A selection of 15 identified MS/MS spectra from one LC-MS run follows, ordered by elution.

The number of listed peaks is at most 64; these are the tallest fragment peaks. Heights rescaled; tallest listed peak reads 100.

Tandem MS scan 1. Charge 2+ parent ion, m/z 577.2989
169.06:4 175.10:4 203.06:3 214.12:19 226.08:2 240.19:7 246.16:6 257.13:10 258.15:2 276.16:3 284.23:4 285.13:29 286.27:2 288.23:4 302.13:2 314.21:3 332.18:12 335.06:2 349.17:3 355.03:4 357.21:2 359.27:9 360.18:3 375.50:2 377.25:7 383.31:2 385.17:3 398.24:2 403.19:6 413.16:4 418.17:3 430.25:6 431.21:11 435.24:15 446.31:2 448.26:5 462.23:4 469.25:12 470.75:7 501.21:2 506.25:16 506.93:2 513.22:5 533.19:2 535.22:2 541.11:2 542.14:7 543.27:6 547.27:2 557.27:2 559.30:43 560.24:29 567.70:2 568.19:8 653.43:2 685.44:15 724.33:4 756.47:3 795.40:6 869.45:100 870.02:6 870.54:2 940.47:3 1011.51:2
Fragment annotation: y(1)+ +R = 175.10; y(2)+ +I = 288.23; y(6)+ = 724.33; y(7)+ +A = 795.40; b(4)+ = 359.27; b(5)+ +A = 430.25; b(4)+ 13C = 360.18
Putative IDs: {"GDSVALGEHIR": "very likely, 90%"}

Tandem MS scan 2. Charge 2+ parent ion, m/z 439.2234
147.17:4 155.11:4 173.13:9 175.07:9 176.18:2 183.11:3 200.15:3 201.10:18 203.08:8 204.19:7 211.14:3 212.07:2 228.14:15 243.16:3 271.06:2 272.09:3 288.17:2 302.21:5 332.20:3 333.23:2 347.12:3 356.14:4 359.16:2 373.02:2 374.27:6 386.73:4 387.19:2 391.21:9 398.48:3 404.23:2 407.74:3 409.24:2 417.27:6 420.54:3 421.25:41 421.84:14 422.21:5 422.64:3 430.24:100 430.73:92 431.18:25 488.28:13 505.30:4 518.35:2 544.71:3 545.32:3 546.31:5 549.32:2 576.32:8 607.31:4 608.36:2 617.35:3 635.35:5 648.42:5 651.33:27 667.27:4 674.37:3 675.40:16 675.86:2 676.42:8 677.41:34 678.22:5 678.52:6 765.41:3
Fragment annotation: y(1)+ +K = 147.17; y(2)+ +G = 204.19; y(4)+ +AV = 374.27; y(5)+ +M = 505.30; y(6)+ +A = 576.32; y(7)+ +T = 677.41; b(2)+ +AE = 201.10; b(3)+ +T = 302.21; b(7)+ = 674.37; y(5)-NH3+ = 488.28; b(2)-H2O+ = 183.11; a(2)+ = 173.13; precursor-H2O++ = 430.24; y(7)+ 13C = 678.22
Putative IDs: {"AETAMAVGK": "near certain, 99%"}

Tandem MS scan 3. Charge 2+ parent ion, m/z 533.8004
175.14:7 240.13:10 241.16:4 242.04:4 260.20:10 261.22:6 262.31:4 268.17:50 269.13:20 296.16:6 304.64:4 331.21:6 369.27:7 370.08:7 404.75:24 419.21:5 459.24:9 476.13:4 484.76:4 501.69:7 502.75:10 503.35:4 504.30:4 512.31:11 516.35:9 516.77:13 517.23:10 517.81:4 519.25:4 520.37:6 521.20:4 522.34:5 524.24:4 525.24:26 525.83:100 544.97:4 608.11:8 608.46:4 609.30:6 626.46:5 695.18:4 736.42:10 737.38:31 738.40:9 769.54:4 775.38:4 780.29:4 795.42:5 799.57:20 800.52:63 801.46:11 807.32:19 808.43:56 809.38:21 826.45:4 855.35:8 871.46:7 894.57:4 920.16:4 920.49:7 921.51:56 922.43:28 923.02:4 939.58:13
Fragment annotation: y(2)+ +LK = 260.20; y(3)+ +A = 331.21; y(4)+ +Q = 459.24; y(8)+ = 799.57; b(2)+ +(pyro)-QR = 268.17; b(6)+ = 608.46; b(7)+ +Q = 736.42; b(8)+ +A = 807.32; b(9)+ +L = 920.49; y(5)-H2O+ = 512.31; b(5)-H2O+ = 519.25; a(2)+ = 240.13
Putative IDs: {"(pyro)-QRPTAAQALK": "near certain, 98%"}

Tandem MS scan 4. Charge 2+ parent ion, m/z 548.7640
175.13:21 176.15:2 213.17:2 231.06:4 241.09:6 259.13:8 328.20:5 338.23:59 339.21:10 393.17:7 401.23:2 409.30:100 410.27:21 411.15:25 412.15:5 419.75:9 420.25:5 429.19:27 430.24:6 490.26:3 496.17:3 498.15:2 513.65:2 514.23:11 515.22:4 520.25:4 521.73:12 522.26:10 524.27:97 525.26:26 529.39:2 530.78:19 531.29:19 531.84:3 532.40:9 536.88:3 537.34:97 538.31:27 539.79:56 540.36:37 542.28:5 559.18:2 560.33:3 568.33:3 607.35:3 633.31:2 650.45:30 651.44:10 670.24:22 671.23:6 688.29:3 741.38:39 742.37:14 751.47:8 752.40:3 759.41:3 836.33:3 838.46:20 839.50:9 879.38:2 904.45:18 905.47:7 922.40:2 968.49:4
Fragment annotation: y(1)+ +R = 175.13; y(2)+ +Y = 338.23; y(3)+ +A = 409.30; y(4)+ +Q = 537.34; y(5)+ +L = 650.45; y(6)+ +T = 751.47; y(7)+ +S = 838.46; y(7)++ = 419.75; b(2)+ +EE = 259.13; b(5)+ +STL = 560.33; b(6)+ +Q = 688.29; b(7)+ +A = 759.41; b(8)+ +Y = 922.40; y(4)-NH3+ = 520.25; y(5)-NH3+ = 633.31; b(2)-H2O+ = 241.09; b(3)-H2O+ = 328.20; b(4)-H2O+ = 429.19; b(5)-H2O+ = 542.28; b(7)-H2O+ = 741.38; b(8)-H2O+ = 904.45; a(2)+ = 231.06; precursor-H2O++ = 539.79; y(3)+ 13C = 410.27; b(4)-H2O+ 13C = 430.24; y(4)+ 13C = 538.31; y(5)+ 13C = 651.44; y(6)+ 13C = 752.40; y(7)+ 13C = 839.50
Putative IDs: {"EESTLQAYR": "near certain, 99%"}

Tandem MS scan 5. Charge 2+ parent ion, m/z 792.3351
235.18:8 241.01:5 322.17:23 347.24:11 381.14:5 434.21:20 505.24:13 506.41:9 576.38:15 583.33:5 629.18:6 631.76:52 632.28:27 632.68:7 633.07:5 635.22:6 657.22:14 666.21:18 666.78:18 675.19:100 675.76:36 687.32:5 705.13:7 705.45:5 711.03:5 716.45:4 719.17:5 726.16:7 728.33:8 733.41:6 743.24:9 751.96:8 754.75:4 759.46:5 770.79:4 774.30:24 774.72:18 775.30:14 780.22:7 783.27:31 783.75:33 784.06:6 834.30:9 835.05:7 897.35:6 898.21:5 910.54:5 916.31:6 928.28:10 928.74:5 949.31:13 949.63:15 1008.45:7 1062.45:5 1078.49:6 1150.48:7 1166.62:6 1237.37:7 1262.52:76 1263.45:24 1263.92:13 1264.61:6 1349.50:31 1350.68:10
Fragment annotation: y(3)+ +AEK = 347.24; y(4)+ +S = 434.21; y(5)+ +A = 505.24; y(6)+ +A = 576.38; y(7)+ +E = 705.45; y(8)+ +E = 834.30; y(9)+ +D = 949.63; y(10)+ +E = 1078.49; y(11)++ +S = 583.33; y(12)+ +P = 1262.52; y(12)++ = 631.76; y(13)+ +S = 1349.50; y(13)++ = 675.19; y(14)++ +A = 711.03; b(2)+ +YA = 235.18; b(3)+ +S = 322.17; b(6)+ +PSE = 635.22; b(9)+ +DEE = 1008.45; b(11)+ +AA = 1150.48; b(12)+ +S = 1237.37; y(7)-H2O+ = 687.32; precursor-H2O++ = 783.75; y(12)+ 13C = 1263.45; y(13)+ 13C = 1350.68
Putative IDs: {"YASPSEDEEAASAEK": "near certain, 99%"}

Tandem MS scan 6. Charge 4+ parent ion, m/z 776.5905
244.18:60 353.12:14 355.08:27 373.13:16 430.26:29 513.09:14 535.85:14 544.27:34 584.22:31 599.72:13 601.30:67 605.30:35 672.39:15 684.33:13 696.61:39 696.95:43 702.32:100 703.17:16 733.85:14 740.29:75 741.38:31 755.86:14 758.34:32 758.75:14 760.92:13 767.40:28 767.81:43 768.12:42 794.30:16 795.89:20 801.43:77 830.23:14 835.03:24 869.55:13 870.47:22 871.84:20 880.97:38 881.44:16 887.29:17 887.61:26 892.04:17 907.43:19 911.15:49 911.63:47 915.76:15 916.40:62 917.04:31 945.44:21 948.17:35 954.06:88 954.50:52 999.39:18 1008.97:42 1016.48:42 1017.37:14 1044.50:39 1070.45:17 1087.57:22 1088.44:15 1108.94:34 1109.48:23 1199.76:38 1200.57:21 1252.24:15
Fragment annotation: y(2)+ +PK = 244.18; y(3)+ +E = 373.13; y(4)+ +G = 430.26; y(5)+ +N = 544.27; y(6)+ +G = 601.30; y(7)+ +T = 702.32; y(10)+ +ENA = 1016.48; y(11)+ +A = 1087.57; y(14)++ +AGQ = 672.39; b(16)++ = 830.23; b(17)++ +T = 880.97; b(18)++ +A = 916.40; b(20)++ +GQ = 1008.97; b(21)+++ +A = 696.95; b(22)++ +E = 1108.94; b(24)+++ +NA = 801.43; b(25)++ +T = 1252.24; b(28)+++ +GNG = 911.15; b(29)+++ +E = 954.06; y(7)-H2O+ = 684.33; y(9)-NH3+ = 870.47; y(11)-NH3+ = 1070.45; b(17)-H2O++ = 871.84; b(18)-H2O++ = 907.43; y(27)+++ or y(9)+ = 887.61; b(10)+ or b(21)++ = 1044.50; y(7)+ 13C = 703.17; y(10)+ 13C = 1017.37; y(11)+ 13C = 1088.44
Putative IDs: {"KEADAEAEAEGKADDETAGQAENATGNGEPK": "very likely, 90%"}

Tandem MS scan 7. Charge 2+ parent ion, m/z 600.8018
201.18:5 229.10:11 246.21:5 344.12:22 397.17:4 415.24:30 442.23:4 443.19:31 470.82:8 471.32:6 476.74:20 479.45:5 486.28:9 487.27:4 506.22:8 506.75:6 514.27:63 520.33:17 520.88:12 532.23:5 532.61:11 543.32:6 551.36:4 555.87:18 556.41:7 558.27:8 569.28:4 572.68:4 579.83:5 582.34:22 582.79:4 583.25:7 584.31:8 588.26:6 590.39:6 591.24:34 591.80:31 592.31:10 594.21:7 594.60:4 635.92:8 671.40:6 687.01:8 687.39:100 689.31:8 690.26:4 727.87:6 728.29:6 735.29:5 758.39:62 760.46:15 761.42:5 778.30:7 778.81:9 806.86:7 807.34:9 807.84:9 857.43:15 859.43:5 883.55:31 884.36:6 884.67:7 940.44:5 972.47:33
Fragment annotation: y(5)+ = 590.39; y(6)+ +P = 687.39; y(7)+ +A = 758.39; y(8)+ +V = 857.43; y(9)+ +D = 972.47; y(10)++ +E = 551.36; b(2)+ +VE = 229.10; b(3)+ +D = 344.12; b(4)+ +V = 443.19; b(5)+ +A = 514.27; a(2)+ = 201.18; a(4)+ = 415.24; a(5)+ = 486.28; precursor-H2O++ = 591.80
Putative IDs: {"VEDVAPNMAVR": "near certain, 99%"}

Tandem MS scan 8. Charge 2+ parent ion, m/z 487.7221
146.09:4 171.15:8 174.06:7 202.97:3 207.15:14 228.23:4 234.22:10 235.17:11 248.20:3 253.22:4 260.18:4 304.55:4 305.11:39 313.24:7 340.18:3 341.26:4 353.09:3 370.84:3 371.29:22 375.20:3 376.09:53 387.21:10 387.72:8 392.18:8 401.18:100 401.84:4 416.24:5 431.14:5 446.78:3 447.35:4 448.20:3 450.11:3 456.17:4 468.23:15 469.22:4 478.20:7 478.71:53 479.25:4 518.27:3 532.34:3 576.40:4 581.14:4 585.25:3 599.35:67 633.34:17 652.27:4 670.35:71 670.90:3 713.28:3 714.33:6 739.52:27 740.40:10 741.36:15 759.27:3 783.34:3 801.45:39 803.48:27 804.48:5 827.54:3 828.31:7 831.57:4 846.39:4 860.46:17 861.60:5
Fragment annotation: y(2)+ +SK = 234.22; y(3)+ +H = 371.29; y(5)+ +LD = 599.35; y(6)+ +A = 670.35; y(7)+ +M = 801.45; y(7)++ = 401.18; b(1)+ +(ac)-M = 174.06; b(2)+ +M = 305.11; b(3)+ +A = 376.09; b(6)+ +LDH = 741.36; b(7)+ +S = 828.31; y(4)-H2O+ = 468.23; y(6)-H2O+ = 652.27; y(7)-H2O+ = 783.34; y(7)-H2O++ = 392.18; a(1)+ = 146.09; precursor-H2O++ = 478.71
Putative IDs: {"(ac)-MMALDHSK": "near certain, 99%"}

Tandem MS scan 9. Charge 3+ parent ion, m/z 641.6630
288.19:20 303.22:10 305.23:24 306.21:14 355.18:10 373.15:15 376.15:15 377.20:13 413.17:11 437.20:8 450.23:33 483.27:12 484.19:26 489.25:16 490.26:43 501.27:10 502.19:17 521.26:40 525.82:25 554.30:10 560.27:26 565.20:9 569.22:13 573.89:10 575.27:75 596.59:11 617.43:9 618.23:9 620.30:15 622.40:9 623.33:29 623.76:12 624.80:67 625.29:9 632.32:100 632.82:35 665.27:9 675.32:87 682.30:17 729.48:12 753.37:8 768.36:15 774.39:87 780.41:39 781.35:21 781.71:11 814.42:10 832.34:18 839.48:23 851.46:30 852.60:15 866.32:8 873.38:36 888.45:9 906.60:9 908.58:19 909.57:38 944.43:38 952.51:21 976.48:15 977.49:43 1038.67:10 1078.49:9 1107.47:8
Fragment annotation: y(4)+ = 560.27; y(5)+ +D = 675.32; y(6)+ +V = 774.39; y(7)+ +V = 873.38; y(7)++ = 437.20; y(8)+ +A = 944.43; b(10)++ = 490.26; b(11)++ +A = 525.82; b(12)++ +V = 575.27; b(13)++ +V = 624.80; b(14)++ +D = 682.30
Putative IDs: {"IGRPADAGQIAVVDPQC(cam)R": "very likely, 90%"}

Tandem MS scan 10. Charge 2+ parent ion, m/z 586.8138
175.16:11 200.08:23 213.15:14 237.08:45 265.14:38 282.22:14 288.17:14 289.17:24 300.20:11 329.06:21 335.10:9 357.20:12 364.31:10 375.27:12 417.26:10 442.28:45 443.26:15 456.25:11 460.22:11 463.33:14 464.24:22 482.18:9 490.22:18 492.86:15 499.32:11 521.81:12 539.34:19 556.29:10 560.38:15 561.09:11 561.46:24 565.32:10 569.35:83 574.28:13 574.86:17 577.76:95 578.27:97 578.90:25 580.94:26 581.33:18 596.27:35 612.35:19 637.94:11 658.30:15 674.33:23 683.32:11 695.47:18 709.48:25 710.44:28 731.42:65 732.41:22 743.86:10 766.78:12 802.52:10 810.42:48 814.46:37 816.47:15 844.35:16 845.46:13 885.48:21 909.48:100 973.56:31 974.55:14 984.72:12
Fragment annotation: y(1)+ +R = 175.16; y(2)+ +L = 288.17; y(3)+ +S = 375.27; y(4)+ +D = 490.22; y(5)+ +A = 561.46; y(6)+ +L = 674.33; y(7)+ +G = 731.42; y(8)+ +I = 844.35; y(9)+ +E = 973.56; b(2)+ +AQ = 200.08; b(3)+ +E = 329.06; b(4)+ +I = 442.28; b(5)+ +G = 499.32; b(6)+ +L = 612.35; b(7)+ +A = 683.32; b(9)+ +DS = 885.48; y(3)-H2O+ or y(7)-H2O++ = 357.20; precursor-H2O++ = 577.76; b(4)+ 13C = 443.26; y(7)+ 13C = 732.41; y(9)+ 13C = 974.55
Putative IDs: {"AQEIGLADSLR": "near certain, 99%"}

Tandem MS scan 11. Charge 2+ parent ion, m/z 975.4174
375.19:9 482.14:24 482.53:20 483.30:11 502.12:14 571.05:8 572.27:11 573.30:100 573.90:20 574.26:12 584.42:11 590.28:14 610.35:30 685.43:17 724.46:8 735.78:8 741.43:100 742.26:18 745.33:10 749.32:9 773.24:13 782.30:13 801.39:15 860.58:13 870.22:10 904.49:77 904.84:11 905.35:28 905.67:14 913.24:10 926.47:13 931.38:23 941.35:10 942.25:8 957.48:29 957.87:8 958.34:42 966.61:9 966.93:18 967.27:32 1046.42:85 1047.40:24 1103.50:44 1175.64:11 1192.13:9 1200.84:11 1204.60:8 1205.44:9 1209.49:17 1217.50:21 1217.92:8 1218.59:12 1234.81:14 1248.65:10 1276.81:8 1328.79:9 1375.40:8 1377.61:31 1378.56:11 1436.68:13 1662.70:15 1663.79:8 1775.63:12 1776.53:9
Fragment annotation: y(5)+ = 610.35; y(6)+ +M = 741.43; y(7)+ +Y = 904.49; y(9)+ +QA = 1103.50; y(10)+ +N = 1217.50; y(11)+ +C(cam) = 1377.61; b(4)+ = 502.12; b(5)+ +A = 573.30; b(9)+ = 1046.42; b(10)+ +Y = 1209.49; b(14)+ = 1662.70; b(15)+ +I = 1775.63; b(8)-NH3+ = 958.34; y(8)-H2O+ or b(8)-H2O+ = 957.48; precursor-H2O++ = 966.61; precursor-NH3++ = 967.27; y(6)+ 13C = 742.26; b(9)+ 13C = 1047.40; y(11)+ 13C = 1378.56; b(14)+ 13C = 1663.79; b(15)+ 13C = 1776.53
Putative IDs: {"(pyro)-QFENAC(cam)NQAYMQGHIR": "near certain, 99%"}

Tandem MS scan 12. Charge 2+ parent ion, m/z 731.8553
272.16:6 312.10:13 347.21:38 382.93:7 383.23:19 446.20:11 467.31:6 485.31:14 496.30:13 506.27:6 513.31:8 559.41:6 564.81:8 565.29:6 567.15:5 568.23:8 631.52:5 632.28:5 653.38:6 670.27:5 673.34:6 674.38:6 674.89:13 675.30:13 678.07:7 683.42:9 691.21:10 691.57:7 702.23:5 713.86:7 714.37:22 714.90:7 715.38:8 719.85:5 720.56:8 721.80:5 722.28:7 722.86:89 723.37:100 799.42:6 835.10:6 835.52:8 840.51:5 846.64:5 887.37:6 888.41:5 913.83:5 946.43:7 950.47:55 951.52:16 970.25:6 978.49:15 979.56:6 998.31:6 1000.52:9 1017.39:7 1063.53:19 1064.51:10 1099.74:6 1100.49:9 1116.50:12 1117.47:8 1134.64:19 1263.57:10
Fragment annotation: y(3)+ +AEK = 347.21; y(4)+ +V = 446.20; y(5)+ +L = 559.41; y(7)+ +EM(ox) = 835.52; y(8)+ +D = 950.47; y(9)+ +L = 1063.53; y(10)+ +A = 1134.64; y(11)+ +E = 1263.57; b(5)+ = 513.31; b(9)+ = 1017.39; b(10)+ +V = 1116.50; b(3)-NH3+ = 312.10; b(4)-NH3+ = 383.23; b(5)-NH3+ = 496.30; b(8)-NH3+ = 887.37; b(9)-NH3+ = 1000.52; a(5)+ = 485.31; precursor-H2O++ = 722.86; y(8)+ 13C = 951.52; y(9)+ 13C = 1064.51; b(10)+ 13C = 1117.47
Putative IDs: {"QAEALDEM(ox)LVAEK": "near certain, 99%"}

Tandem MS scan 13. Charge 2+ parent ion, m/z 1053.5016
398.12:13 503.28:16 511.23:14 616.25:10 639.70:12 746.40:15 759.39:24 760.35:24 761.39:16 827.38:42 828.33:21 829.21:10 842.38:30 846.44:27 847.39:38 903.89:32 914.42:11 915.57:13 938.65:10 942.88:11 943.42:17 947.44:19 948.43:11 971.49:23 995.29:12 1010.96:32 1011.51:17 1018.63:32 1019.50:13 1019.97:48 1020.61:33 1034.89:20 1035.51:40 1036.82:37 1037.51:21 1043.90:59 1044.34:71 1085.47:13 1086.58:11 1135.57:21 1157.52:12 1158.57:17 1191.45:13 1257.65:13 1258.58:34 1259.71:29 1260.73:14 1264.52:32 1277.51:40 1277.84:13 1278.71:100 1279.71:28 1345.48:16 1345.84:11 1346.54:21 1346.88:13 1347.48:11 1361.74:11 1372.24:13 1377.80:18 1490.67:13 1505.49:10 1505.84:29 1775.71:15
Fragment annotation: y(5)+ = 503.28; y(6)+ +L = 616.25; y(10)+ = 1135.57; y(11)+ +E = 1264.52; y(12)+ +L = 1377.80; y(13)+ +K = 1505.84; y(16)++ +GED = 903.89; b(7)+ = 842.38; b(8)+ +E = 971.49; b(11)+ +C(cam)TE = 1361.74; b(12)+ +E = 1490.67; b(15)+ +LGD = 1775.71; a(8)+ = 943.42; precursor-H2O++ = 1044.34
Putative IDs: {"WIGEDKLEC(cam)TEELGDAIK": "very likely, 95%"}

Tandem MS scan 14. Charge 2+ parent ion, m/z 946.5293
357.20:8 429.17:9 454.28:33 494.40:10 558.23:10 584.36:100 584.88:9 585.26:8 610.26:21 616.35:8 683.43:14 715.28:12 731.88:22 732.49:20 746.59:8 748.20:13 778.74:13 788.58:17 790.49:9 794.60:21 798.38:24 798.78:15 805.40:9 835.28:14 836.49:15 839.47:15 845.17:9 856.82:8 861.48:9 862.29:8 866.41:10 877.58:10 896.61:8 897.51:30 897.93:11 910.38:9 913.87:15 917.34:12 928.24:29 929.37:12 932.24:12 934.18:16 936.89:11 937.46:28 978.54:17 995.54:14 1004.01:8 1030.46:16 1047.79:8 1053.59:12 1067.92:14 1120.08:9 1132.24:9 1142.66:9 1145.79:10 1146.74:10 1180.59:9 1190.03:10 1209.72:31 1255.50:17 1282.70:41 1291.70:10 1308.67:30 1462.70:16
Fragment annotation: y(5)+ = 584.36; y(6)+ +V = 683.43; y(7)+ +D = 798.38; y(8)+ +V = 897.51; y(10)+ +GV = 1053.59; y(11)++ +D = 584.88; y(12)+ +N = 1282.70; b(6)+ = 610.26; b(8)+ +ND = 839.47; b(9)+ +G = 896.61; b(10)+ +V = 995.54; b(12)+ +VD = 1209.72; b(13)+ +V = 1308.67; b(5)-NH3+ = 494.40; b(13)-NH3+ = 1291.70; b(10)-NH3+ or y(9)-H2O+ = 978.54; precursor-H2O++ = 937.46
Putative IDs: {"LLANVVNDGVVDVPALQR": "very likely, 90%"}

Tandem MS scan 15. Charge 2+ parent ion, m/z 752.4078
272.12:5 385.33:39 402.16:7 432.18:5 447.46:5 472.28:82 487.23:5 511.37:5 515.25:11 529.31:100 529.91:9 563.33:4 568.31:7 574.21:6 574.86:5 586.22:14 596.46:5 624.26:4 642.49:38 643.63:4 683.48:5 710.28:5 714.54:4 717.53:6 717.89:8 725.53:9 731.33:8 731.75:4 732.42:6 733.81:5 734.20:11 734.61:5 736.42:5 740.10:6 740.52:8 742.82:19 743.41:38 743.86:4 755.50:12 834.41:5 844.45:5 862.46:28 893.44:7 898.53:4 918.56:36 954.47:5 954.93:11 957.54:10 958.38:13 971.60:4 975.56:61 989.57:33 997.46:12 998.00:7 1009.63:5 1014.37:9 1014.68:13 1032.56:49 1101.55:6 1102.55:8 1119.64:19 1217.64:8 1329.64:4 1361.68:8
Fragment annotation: y(3)+ +PLR = 385.33; y(4)+ +S = 472.28; y(5)+ +G = 529.31; y(6)+ +L = 642.49; y(7)+ +L = 755.50; y(8)+ +Y = 918.56; y(9)+ +A = 989.57; y(11)+ +DI = 1217.64; b(4)+ = 402.16; b(5)+ +I = 515.25; b(6)+ +A = 586.22; b(8)+ +YL = 862.46; b(9)+ +L = 975.56; b(10)+ +G = 1032.56; b(11)+ +S = 1119.64; b(13)+ +PL = 1329.64; y(5)-H2O+ = 511.37; y(9)-H2O+ = 971.60; b(6)-H2O+ = 568.31; b(7)-H2O+ = 731.33; b(8)-H2O+ = 844.45; b(9)-H2O+ = 957.54; b(10)-H2O+ = 1014.68; b(11)-H2O+ = 1101.55; b(11)-NH3+ = 1102.55; a(5)+ = 487.23; a(8)+ = 834.41; precursor-H2O++ = 743.41; y(6)+ 13C = 643.63
Putative IDs: {"TNADIAYLLGSPLR": "near certain, 99%"}

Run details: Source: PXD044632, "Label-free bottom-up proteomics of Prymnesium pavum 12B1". The sample was obtained from Prymnesium parvum. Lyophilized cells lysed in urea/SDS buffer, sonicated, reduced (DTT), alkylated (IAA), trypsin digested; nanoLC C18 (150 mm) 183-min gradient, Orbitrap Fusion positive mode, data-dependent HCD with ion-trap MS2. Sample conditions: strain: 12B1; material: lyophilized cell pellet; extract: tryptic peptides (urea/SDS lysate). Protein digestion was performed with trypsin. The spectra come from Orbitrap Fusion, and fragmentation was by CID. Fragments were measured at unit resolution, so match them within 0.5 m/z.